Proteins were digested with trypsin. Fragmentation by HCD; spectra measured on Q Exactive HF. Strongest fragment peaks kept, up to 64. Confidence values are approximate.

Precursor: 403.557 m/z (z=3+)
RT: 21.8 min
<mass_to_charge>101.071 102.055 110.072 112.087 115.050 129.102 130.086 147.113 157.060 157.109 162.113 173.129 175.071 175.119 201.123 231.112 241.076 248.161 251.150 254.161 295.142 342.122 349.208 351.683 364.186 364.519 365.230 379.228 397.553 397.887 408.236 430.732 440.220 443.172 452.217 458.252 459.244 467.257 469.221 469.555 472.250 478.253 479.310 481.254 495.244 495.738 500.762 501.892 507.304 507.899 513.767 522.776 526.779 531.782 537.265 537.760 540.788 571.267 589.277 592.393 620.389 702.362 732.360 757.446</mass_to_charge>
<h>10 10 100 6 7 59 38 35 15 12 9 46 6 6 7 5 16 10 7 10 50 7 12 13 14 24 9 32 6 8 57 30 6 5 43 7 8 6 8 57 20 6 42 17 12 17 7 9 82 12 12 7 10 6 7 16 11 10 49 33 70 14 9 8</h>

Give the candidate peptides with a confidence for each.
RPPGVLHCTTK (confidence 99%)

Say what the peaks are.
147.113 y1, 248.161 y2, 349.208 y3, 452.217 y4, 589.277 y5, 295.142 y5++, 702.362 y6, 351.683 y6++, 478.253 y9++, 526.779 y10++, 254.161 b2, 408.236 b4, 507.304 b5, 620.389 b6, 757.446 b7, 379.228 b7++, 430.732 b8++, 481.254 b9++, 531.782 b10++, 129.102 y1-H2O, 130.086 y1-NH3, 571.267 y5-H2O, 472.250 b9-H2O++, 522.776 b10-H2O++, 479.310 a5, 592.393 a6, 397.553 parent-H2O+++, 241.076 internal HC, 251.150 internal LH, 342.122 internal HCT, 443.172 internal HCTT, 110.072 Imm-H, 112.087 Imm-R-NH3, 397.887 parent-H2O+++ iso1

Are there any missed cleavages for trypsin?
The peptide contains none.